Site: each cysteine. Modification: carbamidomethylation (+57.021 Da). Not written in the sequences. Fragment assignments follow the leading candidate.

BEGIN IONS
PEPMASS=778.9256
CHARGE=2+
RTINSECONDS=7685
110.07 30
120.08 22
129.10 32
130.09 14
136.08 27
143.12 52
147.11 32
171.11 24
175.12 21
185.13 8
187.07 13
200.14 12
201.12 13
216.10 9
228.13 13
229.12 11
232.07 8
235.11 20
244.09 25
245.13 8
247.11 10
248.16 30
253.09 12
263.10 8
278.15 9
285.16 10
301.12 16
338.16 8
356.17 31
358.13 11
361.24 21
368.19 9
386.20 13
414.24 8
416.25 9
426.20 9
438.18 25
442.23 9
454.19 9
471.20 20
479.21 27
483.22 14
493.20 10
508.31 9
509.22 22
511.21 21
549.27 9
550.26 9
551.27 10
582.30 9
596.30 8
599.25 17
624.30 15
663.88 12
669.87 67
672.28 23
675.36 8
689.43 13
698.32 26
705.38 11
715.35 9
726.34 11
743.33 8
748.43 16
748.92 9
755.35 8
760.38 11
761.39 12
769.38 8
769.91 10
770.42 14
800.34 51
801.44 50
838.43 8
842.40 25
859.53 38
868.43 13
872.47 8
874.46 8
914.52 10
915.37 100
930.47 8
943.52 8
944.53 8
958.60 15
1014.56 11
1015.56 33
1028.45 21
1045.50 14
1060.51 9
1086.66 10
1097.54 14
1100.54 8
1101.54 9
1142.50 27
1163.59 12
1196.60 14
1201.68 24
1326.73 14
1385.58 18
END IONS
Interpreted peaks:
* 110.07 = imm. H
* 120.08 = imm. F
* 129.10 = y1-H2O
* 130.09 = y1-NH3
* 147.11 = y1
* 228.13 = internal GAV
* 248.16 = y2
* 285.16 = internal QVG
* 338.16 = b3-H2O
* 356.17 = b3
* 361.24 = y3
* 471.20 = b4
* 549.27 = b11++
* 599.25 = b5
* 669.87 = y13++
* 689.43 = y7
* 698.32 = b6
* 755.35 = b7
* 769.91 = p-H2O++
* 770.42 = p-NH3++
* 859.53 = y9
* 868.43 = b8
* 958.60 = y10
* 1086.66 = y11
* 1097.54 = b11
* 1196.60 = b12
* 1201.68 = y12
Match: AFHDQVGITGAVLTK (99%)
Molecular formula: C70H113N19O21
Calculated mass: 1555.8358 Da
Error: +0.5 ppm
Explained intensity: 32%
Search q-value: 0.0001

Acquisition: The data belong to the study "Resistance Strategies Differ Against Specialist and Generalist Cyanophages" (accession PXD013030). Experimental condition: organism: Synechococcus; treatment: cyanophage infection. Protease: trypsin. Setup: Q Exactive, HCD.